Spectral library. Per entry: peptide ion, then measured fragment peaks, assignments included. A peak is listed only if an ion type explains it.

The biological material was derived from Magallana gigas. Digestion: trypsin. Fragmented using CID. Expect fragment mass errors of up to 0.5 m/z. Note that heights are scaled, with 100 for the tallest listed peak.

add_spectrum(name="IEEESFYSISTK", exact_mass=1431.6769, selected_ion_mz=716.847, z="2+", productMz=np.array([1190.5, 698.8, 932.5, 535.4, 1061.5, 845.5, 335.3, 708.0, 1098.4, 898.3, 699.6, 243.2, 448.3, 735.3, 501.3, 588.3, 1172.5, 1191.5, 899.4, 880.4, 372.2, 570.2, 587.0, 1062.5, 215.2, 985.4, 1167.4, 1319.6]), relInt=np.array([100, 70, 49, 38, 34, 33, 27, 24, 20, 19, 17, 16, 12, 11, 11, 10, 9, 9, 8, 8, 7, 6, 6, 5, 5, 5, 5, 5]), label=["y10", "y6", "y8", "y5", "y9", "y7", "y3", "prec-H2O(2+)", "b9", "b7", "y6 isotope", "b2", "y4", "b6", "b4", "b5", "y10-H2O", "y10 isotope", "b7 isotope", "b7-H2O", "b3", "b5-H2O", "y10-H2O(2+)", "y9 isotope", "a2", "b8", "b10-H2O", "y11"])
Reliability: 0.99